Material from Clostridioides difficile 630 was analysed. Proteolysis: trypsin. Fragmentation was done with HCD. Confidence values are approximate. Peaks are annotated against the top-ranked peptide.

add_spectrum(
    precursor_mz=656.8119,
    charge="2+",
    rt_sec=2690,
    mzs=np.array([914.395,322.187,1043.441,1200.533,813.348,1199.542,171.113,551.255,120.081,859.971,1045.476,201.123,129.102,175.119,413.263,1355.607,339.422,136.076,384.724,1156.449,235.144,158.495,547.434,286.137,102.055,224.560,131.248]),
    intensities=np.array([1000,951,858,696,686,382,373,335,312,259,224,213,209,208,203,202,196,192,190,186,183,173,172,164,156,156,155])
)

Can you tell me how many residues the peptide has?
It has 11 residues.

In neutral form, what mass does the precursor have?
Neutral mass = 2 × (m/z − 1.00728) = 1311.609 Da.

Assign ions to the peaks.
175.119 is y_1, 322.187 is y_2, 551.255 is y_4, 813.348 is y_6, 914.395 is y_7, 1043.441 is y_8, 1199.542 is y_10, 171.113 is b_2, 286.137 is internal-GVE, 102.055 is imm(E), 120.081 is imm(F)

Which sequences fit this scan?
{"IGVETFDNDFR": "99%"}

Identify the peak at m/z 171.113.
m/z 171.113, ion b_2, the first 2 residues (IG), charge 1+.

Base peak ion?
The ion y_7 accounts for m/z 914.395: the last 7 residues (TFDNDFR), charge 1+.

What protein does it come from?
Radical SAM superfamily protein (CD630_16840, Q186P0), residues 120 to 130.